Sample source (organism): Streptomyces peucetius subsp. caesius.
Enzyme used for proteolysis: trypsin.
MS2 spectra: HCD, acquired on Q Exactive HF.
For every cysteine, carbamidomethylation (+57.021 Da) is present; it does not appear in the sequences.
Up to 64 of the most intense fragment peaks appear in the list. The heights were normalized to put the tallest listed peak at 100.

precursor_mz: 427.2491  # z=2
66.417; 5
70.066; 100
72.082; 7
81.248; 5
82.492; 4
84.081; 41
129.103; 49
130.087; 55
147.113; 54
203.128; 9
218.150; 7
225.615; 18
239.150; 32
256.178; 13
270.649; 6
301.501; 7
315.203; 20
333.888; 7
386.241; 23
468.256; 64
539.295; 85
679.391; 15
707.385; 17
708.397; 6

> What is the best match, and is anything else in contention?
VRPDAPAK
Confidence in the match: 99%

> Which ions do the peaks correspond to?
  147.113 y1
  218.150 y2
  315.203 y3
  386.241 y4
  256.178 b2
  468.256 b4
  539.295 b5
  707.385 b7
  129.103 y1-H2O
  130.087 y1-NH3
  239.150 b2-NH3
  679.391 a7
  70.066 immonium P
  72.082 immonium V
  84.081 immonium K-NH3

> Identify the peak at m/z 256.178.
The identity of the m/z 256.178 peak is b2: the first 2 residues (VR), charge 1+.

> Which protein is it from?
Lysyl oxidase family protein (OGH68_17655, A0ABY6IB94), residues 150 to 157.

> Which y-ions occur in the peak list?
y1, y2, y3 and y4.